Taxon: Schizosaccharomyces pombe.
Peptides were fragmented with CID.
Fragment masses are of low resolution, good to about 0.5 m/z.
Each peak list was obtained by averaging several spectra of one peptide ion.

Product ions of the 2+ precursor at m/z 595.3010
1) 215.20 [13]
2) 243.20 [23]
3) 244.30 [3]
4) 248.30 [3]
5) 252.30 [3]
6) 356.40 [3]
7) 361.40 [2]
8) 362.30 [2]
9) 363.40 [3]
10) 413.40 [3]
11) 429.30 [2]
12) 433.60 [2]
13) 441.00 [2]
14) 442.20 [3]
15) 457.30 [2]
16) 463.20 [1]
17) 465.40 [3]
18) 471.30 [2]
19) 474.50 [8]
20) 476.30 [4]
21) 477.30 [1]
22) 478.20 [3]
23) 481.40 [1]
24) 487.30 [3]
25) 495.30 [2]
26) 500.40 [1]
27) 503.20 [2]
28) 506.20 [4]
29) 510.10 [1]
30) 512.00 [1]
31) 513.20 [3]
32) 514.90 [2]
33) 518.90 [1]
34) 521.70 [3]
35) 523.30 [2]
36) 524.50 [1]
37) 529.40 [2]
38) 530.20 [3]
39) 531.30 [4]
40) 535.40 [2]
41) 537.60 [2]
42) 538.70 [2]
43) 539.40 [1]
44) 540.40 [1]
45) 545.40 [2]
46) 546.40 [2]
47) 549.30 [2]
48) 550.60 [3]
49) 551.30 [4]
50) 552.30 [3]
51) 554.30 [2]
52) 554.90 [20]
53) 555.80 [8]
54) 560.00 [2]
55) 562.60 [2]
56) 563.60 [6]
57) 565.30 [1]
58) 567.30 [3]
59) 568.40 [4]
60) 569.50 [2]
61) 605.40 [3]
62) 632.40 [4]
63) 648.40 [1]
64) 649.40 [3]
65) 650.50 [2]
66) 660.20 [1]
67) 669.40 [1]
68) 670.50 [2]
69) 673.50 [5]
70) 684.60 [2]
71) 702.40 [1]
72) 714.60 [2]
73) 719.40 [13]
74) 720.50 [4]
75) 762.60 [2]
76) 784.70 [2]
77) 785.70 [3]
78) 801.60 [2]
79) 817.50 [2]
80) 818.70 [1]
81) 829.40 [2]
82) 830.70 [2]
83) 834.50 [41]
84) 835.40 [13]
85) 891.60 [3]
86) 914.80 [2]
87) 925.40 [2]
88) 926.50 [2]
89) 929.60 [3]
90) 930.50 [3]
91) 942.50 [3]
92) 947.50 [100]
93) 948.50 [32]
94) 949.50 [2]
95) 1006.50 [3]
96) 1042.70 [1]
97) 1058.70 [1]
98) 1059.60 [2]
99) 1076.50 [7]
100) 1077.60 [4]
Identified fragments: 248.30 is y2 | 476.30 is y4 | 605.40 is y5 | 719.40 is y6 | 834.50 is y7 | 947.50 is y8 | 474.50 is y8++ | 1076.50 is y9 | 243.20 is b2 | 356.40 is b3 | 471.30 is b4 | 829.40 is b7 | 942.50 is b8 | 930.50 is y8-NH3 | 567.30 is b5-H2O | 215.20 is a2 | 477.30 is y4 isotope | 720.50 is y6 isotope | 835.40 is y7 isotope | 948.50 is y8 isotope | 1077.60 is y9 isotope
Ranked matches:
1. IEIDNEDITK: 99%
Mods: none; Elemental formula: C50H84N12O21; Theoretical neutral mass: 1188.5874 Da; Share of listed intensity explained: 59%